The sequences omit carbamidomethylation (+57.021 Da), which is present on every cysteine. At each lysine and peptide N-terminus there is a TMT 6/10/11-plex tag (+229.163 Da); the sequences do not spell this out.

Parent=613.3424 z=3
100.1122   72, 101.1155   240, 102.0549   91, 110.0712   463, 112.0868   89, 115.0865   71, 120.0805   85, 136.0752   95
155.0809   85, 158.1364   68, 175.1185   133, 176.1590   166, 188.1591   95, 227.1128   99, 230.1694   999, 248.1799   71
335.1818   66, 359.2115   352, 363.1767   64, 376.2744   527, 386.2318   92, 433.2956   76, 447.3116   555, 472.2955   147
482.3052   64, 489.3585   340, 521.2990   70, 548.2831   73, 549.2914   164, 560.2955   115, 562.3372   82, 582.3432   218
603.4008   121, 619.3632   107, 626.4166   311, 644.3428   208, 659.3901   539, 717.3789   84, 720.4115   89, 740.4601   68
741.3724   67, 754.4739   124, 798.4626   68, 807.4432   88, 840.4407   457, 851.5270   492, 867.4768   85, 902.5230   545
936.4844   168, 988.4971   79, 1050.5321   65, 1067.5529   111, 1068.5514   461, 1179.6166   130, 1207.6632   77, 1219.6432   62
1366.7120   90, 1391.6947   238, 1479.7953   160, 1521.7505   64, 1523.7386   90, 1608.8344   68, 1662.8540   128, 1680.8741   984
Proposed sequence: Q[+0.9840]LFTSESRPDAK [0.99]
Mods: deamidation on Q1
Chemical formula: C75[13C]8H134N18[15N]2O26
Error: +3.6 ppm
Explained intensity: 42%
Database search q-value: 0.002
Residues whose order the peaks leave open: S7-R8
Marked peaks: 102.0549 = Imm-E, 112.0868 = Imm-R-NH3, 120.0805 = Imm-F, 230.1694 = intact tag, 359.2115 = b1, 376.2744 = y1, 447.3116 = y2, 472.2955 = b2, 562.3372 = y3, 619.3632 = b3, 659.3901 = y4, 720.4115 = b4, 798.4626 = y5-NH3, 807.4432 = b5, 902.5230 = y6, 936.4844 = b6, 1179.6166 = b8, 1219.6432 = y9, 1366.7120 = y10, 1391.6947 = b10, 1479.7953 = y11

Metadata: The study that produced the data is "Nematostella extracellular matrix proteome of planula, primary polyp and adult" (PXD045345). The sample under study is from Nematostella vectensis. Sample conditions: material: decellularized mesoglea (extracellular matrix). enzyme=trypsin. Acquisition was done on Q Exactive.